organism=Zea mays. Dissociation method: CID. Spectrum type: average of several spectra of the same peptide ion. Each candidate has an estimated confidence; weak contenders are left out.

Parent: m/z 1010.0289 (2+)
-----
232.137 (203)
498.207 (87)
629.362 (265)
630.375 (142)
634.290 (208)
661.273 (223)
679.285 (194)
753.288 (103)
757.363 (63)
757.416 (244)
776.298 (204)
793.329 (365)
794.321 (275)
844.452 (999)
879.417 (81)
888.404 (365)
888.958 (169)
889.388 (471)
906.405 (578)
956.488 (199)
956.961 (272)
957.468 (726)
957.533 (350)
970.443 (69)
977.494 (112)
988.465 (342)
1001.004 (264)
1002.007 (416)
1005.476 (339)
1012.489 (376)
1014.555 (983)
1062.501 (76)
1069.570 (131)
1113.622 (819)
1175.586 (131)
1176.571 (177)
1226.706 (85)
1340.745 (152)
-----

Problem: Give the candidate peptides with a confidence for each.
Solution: ELSEGYNIVGLSQGNLIGR
ID confidence: very high

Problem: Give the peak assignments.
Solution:
| m/z | ion |
|---|---|
| 232.137 | y2 |
| 498.207 | b5-H2O |
| 629.362 | y6 |
| 630.375 | y6 isotope |
| 661.273 | b6-H2O |
| 679.285 | b6 |
| 757.416 | y7 |
| 776.298 | b7-NH3 |
| 793.329 | b7 |
| 794.321 | b7 isotope |
| 844.452 | y8 |
| 888.404 | b8-H2O |
| 888.958 | y17^2+ |
| 889.388 | b8-NH3 |
| 906.405 | b8 |
| 957.533 | y9 |
| 977.494 | a9 |
| 1001.004 | p-H2O^2+ |
| 1005.476 | b9 |
| 1014.555 | y10 |
| 1062.501 | b10 |
| 1113.622 | y11 |
| 1175.586 | b11 |
| 1176.571 | b11 isotope |
| 1226.706 | y12 |
| 1340.745 | y13 |

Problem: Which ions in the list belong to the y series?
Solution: y2, y6, y7, y8, y9, y10, y11, y12, y13 and y17.